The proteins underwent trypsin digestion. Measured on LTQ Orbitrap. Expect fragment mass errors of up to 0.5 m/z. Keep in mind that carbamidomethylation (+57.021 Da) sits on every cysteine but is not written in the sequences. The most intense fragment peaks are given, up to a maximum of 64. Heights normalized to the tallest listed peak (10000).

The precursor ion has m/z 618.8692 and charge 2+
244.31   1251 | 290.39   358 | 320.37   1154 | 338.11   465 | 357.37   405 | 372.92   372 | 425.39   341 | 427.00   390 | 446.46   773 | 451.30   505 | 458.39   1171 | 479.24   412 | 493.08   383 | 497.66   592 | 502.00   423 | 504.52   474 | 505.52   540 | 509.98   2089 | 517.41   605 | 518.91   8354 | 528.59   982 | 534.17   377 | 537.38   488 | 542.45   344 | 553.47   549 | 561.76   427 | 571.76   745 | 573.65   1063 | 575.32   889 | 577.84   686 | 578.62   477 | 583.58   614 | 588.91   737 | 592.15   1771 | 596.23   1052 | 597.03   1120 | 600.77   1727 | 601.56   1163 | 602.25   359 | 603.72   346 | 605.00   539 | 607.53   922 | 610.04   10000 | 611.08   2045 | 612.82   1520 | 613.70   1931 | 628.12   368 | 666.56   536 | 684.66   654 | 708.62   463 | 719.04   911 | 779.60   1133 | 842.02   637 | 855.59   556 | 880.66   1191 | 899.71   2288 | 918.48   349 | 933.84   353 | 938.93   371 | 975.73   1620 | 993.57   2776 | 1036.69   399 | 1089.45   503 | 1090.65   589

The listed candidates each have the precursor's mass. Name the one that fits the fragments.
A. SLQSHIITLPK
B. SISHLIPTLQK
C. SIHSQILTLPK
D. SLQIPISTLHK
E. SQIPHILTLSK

It is C, SIHSQILTLPK. b and y ions that find a matching peak: 15 for A, 5 for B, 18 for C, 4 for D and 5 for E.

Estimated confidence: 99%
Peak assignments: 244.31 is y2, 357.37 is y3, 458.39 is y4, 684.66 is y6, 899.71 is y8, 1036.69 is y9, 518.91 is y9²⁺, 425.39 is b4, 779.60 is b7, 880.66 is b8, 993.57 is b9, 1090.65 is b10, 509.98 is y9-H2O²⁺, 320.37 is b3-H2O, 975.73 is b9-H2O, 610.04 is precursor-H2O²⁺